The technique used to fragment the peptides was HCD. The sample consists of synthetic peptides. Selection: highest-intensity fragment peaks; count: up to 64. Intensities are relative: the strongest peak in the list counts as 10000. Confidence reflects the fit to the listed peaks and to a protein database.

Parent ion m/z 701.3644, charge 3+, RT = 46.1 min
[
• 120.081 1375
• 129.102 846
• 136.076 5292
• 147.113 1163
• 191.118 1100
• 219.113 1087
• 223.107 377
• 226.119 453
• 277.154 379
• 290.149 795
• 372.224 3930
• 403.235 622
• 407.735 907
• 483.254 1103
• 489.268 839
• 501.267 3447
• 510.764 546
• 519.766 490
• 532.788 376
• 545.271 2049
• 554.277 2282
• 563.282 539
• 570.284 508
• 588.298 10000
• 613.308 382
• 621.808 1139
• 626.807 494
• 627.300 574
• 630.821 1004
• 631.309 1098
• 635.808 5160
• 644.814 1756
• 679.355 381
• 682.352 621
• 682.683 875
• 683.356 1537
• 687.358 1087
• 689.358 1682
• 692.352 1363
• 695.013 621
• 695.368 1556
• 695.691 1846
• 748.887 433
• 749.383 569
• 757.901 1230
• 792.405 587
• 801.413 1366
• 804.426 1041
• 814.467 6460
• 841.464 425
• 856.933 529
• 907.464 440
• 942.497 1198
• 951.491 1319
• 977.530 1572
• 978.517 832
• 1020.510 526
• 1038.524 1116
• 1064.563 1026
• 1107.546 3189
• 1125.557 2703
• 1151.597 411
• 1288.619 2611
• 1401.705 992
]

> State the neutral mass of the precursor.
It comes to 2101.071 Da, via (m/z − 1.00728) × 3.

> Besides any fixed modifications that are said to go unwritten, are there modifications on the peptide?
None to report.

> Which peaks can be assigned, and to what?
120.081 = imm F, 129.102 = y1-H2O, 136.076 = imm Y, 147.113 = y1, 191.118 = a2, 219.113 = b2, 226.119 = internal-PQ, 277.154 = internal-YL, 290.149 = b3, 372.224 = y3, 403.235 = b4, 407.735 = y7^2, 483.254 = y4-H2O, 489.268 = y8^2, 501.267 = y4, 510.764 = b10-H2O^2, 519.766 = b10^2, 532.788 = y9^2, 554.277 = b11-H2O^2, 563.282 = b11^2, 570.284 = y5-H2O, 588.298 = y5, 635.808 = b12-H2O^2, 644.814 = b12^2, 692.352 = b13-H2O^2, 695.368 = p-H2O^3, 695.691 = p-NH3^3, 748.887 = b14-H2O^2, 749.383 = b14-NH3^2, 757.901 = b14^2, 792.405 = b15-H2O^2, 801.413 = b15^2, 804.426 = b8, 814.467 = y7, 856.933 = b16-H2O^2, 942.497 = y17^2, 951.491 = b9, 977.530 = y8, 1020.510 = b10-H2O, 1038.524 = b10, 1064.563 = y9, 1107.546 = b11-H2O, 1125.557 = b11, 1151.597 = y10, 1288.619 = b12, 1401.705 = b13

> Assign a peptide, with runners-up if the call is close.
AFALKSADFSSYLLSEPQK - 0.99

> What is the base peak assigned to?
m/z 588.298 is labelled y5, which refers to the last 5 residues (SEPQK), charge 1+.